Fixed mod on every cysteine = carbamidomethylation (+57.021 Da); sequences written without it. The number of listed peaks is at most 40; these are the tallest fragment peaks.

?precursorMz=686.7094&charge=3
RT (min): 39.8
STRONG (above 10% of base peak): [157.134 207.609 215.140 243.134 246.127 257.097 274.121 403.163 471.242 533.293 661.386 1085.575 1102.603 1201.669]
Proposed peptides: {"ICLELDIVQEAIKKEEK": "90%"}
Mods: only the fixed ones
Chemical formula: C90H156N22O30S
Share of listed intensity explained: 68%
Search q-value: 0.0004
From protein: SLPTX10 (A0A646QD99)
Residues whose order the peaks leave open: I1-C2, L3-I7, Q9-I12, K14-K17
What each peak is:
int(LE-CO) 215.14
int(LE) 243.13
a2 246.13
b2 274.12
int(CLE) 403.16
int(LELD) 471.24
y4 533.29
y5 661.39
y9-NH3 1085.58
y9 1102.60
y10 1201.67

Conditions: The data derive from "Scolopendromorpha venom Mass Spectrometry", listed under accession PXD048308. Sample conditions: organism: Hemiscolopendra marginata; material: whole venom; extract: tryptic digest with spiked E. coli protein standards. Proteins were proteolysed with trypsin. MS/MS acquired on Q Exactive HF.